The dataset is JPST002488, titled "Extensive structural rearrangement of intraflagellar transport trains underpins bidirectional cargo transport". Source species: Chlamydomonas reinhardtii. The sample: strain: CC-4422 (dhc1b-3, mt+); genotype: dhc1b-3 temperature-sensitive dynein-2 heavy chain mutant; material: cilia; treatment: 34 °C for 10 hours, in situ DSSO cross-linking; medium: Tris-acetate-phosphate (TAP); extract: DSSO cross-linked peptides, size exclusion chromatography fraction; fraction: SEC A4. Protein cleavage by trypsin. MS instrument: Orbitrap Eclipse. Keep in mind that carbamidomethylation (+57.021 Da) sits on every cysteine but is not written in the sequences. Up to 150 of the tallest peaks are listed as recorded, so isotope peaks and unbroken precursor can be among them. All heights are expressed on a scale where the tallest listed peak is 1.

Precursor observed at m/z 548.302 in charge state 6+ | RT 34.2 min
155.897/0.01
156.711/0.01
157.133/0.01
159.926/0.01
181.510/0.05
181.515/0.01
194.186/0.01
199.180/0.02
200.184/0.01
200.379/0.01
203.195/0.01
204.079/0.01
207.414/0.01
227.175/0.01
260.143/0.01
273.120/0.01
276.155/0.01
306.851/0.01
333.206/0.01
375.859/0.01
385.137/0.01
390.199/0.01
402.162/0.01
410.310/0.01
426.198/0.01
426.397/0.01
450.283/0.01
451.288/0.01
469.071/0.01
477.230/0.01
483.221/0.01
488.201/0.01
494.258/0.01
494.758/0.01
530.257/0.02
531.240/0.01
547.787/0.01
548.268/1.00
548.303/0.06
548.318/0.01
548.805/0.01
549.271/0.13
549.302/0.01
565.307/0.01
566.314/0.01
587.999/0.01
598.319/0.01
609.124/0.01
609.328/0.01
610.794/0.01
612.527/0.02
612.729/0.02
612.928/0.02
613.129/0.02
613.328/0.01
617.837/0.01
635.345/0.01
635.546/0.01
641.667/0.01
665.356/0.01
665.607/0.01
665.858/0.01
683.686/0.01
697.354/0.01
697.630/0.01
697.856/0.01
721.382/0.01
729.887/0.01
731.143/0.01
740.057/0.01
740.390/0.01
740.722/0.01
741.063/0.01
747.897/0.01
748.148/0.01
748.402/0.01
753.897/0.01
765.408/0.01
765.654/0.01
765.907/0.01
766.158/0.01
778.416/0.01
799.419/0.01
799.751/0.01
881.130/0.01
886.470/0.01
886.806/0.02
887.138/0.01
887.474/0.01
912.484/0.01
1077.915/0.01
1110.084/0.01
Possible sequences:
  ILAAMKPGATLGLSHGFLLGVMRNDGVDFRK | probable
PTMs: none | Calculated mass: 3283.7686 Da | Share of listed intensity explained: 12% | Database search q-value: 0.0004 | From protein: Acetohydroxy-acid reductoisomerase (CHLRE_10g434750v5, A8IAT4) | Position in protein: 168-198
What each peak is:
548.303,parent^6
199.180,a2
886.806,y25+++ isotope
740.057,y20+++
697.354,y12++
227.175,b2
887.138,y25+++ 2nd isotope
697.856,y12++ isotope
887.474,y25+++ 3rd isotope
886.470,y25+++
740.390,y20+++ isotope
741.063,y20+++ 3rd isotope
753.897,y13++
450.283,y3
565.307,y4
740.722,y20+++ 2nd isotope
566.314,y4 isotope
200.184,a2 isotope
912.484,y16++
610.794,y10-NH3++